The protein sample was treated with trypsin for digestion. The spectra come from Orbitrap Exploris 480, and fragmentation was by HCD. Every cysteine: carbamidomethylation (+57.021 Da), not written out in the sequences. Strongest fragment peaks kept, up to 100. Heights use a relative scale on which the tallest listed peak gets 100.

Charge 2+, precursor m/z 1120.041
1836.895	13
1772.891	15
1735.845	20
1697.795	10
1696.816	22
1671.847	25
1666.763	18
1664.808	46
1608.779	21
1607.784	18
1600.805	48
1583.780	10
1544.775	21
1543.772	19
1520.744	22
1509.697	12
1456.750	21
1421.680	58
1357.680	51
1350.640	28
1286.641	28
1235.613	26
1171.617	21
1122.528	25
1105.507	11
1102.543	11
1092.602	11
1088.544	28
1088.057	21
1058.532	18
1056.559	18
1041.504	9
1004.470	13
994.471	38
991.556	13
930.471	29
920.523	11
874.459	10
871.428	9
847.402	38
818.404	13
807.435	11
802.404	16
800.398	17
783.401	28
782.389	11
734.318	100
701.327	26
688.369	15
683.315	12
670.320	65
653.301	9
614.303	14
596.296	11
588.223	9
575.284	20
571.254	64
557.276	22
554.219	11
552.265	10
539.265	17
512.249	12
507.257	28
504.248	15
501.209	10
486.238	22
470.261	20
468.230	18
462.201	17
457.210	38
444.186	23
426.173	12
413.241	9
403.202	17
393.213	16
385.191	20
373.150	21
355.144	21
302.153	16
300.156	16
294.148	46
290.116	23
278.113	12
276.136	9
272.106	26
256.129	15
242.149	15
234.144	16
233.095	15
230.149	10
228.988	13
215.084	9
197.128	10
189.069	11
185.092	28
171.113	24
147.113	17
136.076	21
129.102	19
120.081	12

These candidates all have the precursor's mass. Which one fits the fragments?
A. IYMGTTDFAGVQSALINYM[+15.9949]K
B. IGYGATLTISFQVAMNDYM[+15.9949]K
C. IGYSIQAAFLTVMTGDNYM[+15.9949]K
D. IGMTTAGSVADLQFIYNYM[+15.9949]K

It is D, IGMTTAGSVADLQFIYNYM[+15.9949]K. b and y ions matched in the spectrum: 4 for A, 4 for B, 5 for C and 23 for D.

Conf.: secure
Peak identities:
immonium F 120.081
y1-H2O 129.102
immonium Y 136.076
y1 147.113
b2 171.113
internal-GM 189.069
internal-MT-H2O 215.084
y2-CH4SO 230.149
internal-MT 233.095
internal-LQ 242.149
internal-GMT-H2O 272.106
y2-H2O 276.136
internal-YN 278.113
internal-GMT 290.116
y2 294.148
internal-ADL 300.156
b3 302.153
b4-H2O 385.191
y3-CH4SO 393.213
b4 403.202
y3 457.210
b5-H2O 486.238
b5 504.248
y4-CH4SO 507.257
b6-H2O 557.276
y4 571.254
b6 575.284
b7-H2O 614.303
y5-CH4SO 670.320
b8-H2O 701.327
y5 734.318
y6-CH4SO 783.401
b9-H2O 800.398
b9 818.404
y6 847.402
b10-H2O 871.428
y7-CH4SO 930.471
y7 994.471
b11 1004.470
y8-CH4SO 1058.532
y8-NH3 1105.507
y8 1122.528
y9-CH4SO 1171.617
y9 1235.613
y10-CH4SO 1286.641
y10 1350.640
y11-CH4SO 1357.680
y11 1421.680
y12-CH4SO 1456.750
y12 1520.744
y13-CH4SO 1543.772
y13-CH4SO M+1 1544.775
y14-CH4SO 1600.805
y13 1607.784
y13 M+1 1608.779
y14 1664.808
y15-CH4SO 1671.847
y15 1735.845
y16-CH4SO 1772.891
y16 1836.895